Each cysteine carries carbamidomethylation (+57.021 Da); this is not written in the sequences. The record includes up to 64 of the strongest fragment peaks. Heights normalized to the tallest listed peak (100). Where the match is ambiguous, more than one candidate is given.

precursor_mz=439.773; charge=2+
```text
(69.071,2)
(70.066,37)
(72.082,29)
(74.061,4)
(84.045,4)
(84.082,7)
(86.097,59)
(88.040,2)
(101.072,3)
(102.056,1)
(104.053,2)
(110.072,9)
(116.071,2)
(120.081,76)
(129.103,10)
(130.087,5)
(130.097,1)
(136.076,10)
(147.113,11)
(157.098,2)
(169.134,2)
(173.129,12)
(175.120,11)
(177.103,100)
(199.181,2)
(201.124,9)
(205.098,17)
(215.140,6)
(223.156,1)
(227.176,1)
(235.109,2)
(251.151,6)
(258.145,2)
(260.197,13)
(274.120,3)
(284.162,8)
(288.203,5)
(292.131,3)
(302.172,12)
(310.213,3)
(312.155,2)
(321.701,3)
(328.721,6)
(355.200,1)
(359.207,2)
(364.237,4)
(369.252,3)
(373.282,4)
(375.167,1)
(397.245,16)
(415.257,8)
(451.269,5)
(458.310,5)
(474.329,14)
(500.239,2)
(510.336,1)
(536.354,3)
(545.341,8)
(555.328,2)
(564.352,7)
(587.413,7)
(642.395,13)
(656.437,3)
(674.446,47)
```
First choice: GFSLTLLK
Est. probability: 0.85
Close rivals: GFSITLLK [0.15]
Leucine and isoleucine cannot be told apart here.
Mods: none
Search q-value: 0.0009
Precursor neutral mass: 877.531 Da
Residues the ladder does not order: G1-F2
Fragment ions (first sequence):
74.06: imm T
84.08: imm K-NH3
86.10: imm L/I
120.08: imm F
129.10: y1-H2O
130.09: y1-NH3
147.11: y1
173.13: int. SL-CO
177.10: a2
199.18: int. LL-CO
201.12: int. SL
205.10: b2
215.14: int. LT
227.18: int. LL
235.11: int. FS
260.20: y2
274.12: b3-H2O
284.16: int. SLT-H2O
292.13: b3
302.17: int. SLT
328.72: y6-H2O++
373.28: y3
415.26: int. SLTL
474.33: y4
587.41: y5
656.44: y6-H2O
674.45: y6

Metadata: Derived from Enterobacter cloacae. Sample details: strain: ATCC 23355; material: cell lysate; extract: streptavidin enrichment of click-labelled proteins. Protein cleavage by trypsin. Which instrument? Q Exactive Plus. Note that fragments of known charge are reported as if singly charged.